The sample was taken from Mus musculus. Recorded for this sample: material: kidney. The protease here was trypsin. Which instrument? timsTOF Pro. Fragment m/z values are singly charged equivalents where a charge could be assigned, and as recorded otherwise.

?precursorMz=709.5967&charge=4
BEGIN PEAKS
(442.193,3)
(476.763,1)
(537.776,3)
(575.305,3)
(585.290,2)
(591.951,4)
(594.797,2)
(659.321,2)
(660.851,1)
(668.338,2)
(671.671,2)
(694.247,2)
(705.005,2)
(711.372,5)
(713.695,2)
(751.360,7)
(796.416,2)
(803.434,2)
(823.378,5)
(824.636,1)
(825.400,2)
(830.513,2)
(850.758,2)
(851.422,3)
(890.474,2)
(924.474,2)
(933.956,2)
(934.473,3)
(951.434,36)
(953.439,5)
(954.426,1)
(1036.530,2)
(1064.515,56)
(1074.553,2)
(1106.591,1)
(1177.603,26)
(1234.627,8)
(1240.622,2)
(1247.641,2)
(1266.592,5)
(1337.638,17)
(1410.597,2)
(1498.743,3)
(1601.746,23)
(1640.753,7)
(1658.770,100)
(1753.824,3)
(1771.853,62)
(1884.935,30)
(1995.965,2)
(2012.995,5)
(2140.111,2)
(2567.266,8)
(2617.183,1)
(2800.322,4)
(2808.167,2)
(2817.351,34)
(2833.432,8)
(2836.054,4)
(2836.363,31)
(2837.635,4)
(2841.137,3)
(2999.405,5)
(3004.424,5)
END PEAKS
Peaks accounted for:
mz,ion
442.193,int. PSQE
668.338,b(12)++
671.671,y(18)+++
823.378,b(7)
951.434,b(8)
1036.530,a(9)
1064.515,b(9)
1177.603,b(10)
1234.627,b(11)
1266.592,y(11)
1337.638,y(12)
1498.743,b(13)
1601.746,y(14)
1640.753,y(15)-H2O
1658.770,y(15)
1771.853,y(16)
1884.935,y(17)
1995.965,y(18)-NH3
2012.995,y(18)
2567.266,y(23)
Match: MHPSQELQIIGTYAQTEMGHGTHLR
Confidence: 90%
PTMs: none | Elemental formula: C121H191N37O38S2 | Error: -0.5 ppm | Bond coverage: 9 of 24 | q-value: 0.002 | Protein: Peroxisomal acyl-coenzyme A oxidase 1 (Acox1, Q9R0H0) | Position in protein: 124-148 | Cleavage: one end was not made by the enzyme | Residues whose order the peaks leave open: M1-H2, P3-L7, Q15-R25